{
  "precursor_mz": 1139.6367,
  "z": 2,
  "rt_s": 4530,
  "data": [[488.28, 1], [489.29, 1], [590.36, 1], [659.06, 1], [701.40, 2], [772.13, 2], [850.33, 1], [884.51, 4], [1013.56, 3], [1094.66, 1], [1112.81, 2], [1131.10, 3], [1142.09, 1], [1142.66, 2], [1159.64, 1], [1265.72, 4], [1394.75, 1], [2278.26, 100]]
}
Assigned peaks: 884.51 is b8, 1013.56 is b9, 1265.72 is y12, 1394.75 is y13, 2278.26 is precursor
Peptide: KITEADLIEPPIGIITENGVR (0.30); alternatively KITEADLIEPPIGLITENGVR (0.30)
The sequence fits with Ile and with Leu.
Observed mass: 2277.259 Da

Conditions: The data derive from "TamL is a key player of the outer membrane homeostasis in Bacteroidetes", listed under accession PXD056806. The sample under study is from Flavobacterium johnsoniae. The sample: medium: CYE medium. The proteins underwent trypsin digestion. Spectrometer: timsTOF Pro.